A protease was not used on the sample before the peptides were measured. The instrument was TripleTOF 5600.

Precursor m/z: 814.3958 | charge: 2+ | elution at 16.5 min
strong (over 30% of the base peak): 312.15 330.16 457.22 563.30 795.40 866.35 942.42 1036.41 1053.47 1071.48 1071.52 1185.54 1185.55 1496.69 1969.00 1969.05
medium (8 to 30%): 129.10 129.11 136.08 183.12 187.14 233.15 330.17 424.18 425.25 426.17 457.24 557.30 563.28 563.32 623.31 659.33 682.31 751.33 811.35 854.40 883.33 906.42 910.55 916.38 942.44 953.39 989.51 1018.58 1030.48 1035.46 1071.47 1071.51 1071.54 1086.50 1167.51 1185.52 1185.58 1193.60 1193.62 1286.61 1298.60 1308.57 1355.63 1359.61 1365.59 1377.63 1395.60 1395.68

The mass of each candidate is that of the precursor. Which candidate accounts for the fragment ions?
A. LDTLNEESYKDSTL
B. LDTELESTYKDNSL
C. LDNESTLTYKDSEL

Final answer: A, LDTLNEESYKDSTL.

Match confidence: 0.99
Identified fragments:
immonium Y 136.08
y2 233.15
b3-H2O 312.15
b3 330.16
b5 557.30
y5 563.30
y7-H2O 795.40
y8 942.44
y9-H2O 1053.47
y9 1071.48
y10-H2O 1167.51
y10 1185.52
y11 1298.60
b11 1308.57
b12-H2O 1377.63
b12 1395.60
b13 1496.69